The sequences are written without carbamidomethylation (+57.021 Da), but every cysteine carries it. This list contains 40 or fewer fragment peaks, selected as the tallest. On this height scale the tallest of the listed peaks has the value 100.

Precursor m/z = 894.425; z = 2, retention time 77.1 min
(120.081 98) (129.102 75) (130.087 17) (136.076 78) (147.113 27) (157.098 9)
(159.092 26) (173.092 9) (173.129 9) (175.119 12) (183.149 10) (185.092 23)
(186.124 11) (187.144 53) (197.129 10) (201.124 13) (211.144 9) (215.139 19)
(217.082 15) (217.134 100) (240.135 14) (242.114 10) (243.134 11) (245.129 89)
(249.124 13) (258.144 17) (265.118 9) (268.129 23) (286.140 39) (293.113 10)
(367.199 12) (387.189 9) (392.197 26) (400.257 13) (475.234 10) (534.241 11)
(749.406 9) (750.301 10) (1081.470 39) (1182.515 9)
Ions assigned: 147.113 y1, 534.241 y4, 1081.470 y9, 1182.515 y10, 215.139 b2, 129.102 y1-H2O, 130.087 y1-NH3, 258.144 y2-H2O, 387.189 y3-H2O, 197.129 b2-H2O, 187.144 a2, 268.129 int. TPS-H2O, 286.140 int. TPS, 392.197 int. PFF, 120.081 imm(F)
First choice: TIPFFTPSFSEEEEK
Certainty: highly likely
Could also be: none close
Mods: none
Calculated monoisotopic mass: 1786.8301 Da
Share of listed intensity explained: 47%
Cleavages seen: 5 of 14
From protein: Exopolysaccharide biosynthesis protein (TDE_0725, Q73PS1)
Location: 9-23
Protein's organism: Treponema denticola
Order not shown by the fragments: T1-I2, P3-F5, P7-E11

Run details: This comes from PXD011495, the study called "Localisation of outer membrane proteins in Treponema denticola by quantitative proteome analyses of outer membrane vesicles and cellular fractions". The sample was taken from Treponema denticola ATCC 35405. Experimental condition: strain: ATCC 35405. The proteins were cleaved with trypsin. Fragmentation: HCD; instrument: Q Exactive.